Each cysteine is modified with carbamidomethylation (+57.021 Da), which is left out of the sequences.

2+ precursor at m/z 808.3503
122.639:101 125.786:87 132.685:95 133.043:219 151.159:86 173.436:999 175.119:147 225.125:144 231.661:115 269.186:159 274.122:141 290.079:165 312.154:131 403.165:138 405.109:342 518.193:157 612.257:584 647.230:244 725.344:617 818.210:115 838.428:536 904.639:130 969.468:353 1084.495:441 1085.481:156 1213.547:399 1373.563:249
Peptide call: [Acetyl]-SLCEDMLLCNYR
Confidence: 0.99
Mods: acetylation on the N-terminus
Elemental formula: C66H106N18O23S3
Monoisotopic mass: 1614.6840 Da
Precursor mass error: +1.2 ppm
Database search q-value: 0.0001
Species: Mus musculus
Measured neutral mass: 1614.686 Da
Order not fixed by the main ion series: S1-L2, C9-Y11
Ion assignments: {"725.344": "y5+", "612.257": "y4+", "838.428": "y6+", "1084.495": "y8+", "1213.547": "y9+", "969.468": "y7+", "405.109": "internal-CED", "1373.563": "y10+", "647.230": "b5+", "133.043": "C(cam) immonium", "290.079": "internal-CE", "518.193": "internal-LCED", "175.119": "y1+", "225.125": "b2-H2O+", "274.122": "internal-LC", "403.165": "b3+"}

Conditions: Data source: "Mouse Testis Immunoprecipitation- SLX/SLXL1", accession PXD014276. The sample was taken from Mus musculus. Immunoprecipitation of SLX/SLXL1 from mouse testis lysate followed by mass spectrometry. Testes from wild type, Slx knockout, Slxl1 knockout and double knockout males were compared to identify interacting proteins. Conditions of this sample: material: testis lysate; treatment: SLX/SLXL1 antibody immunoprecipitation. Digestion protease: trypsin. The fragmentation method was HCD.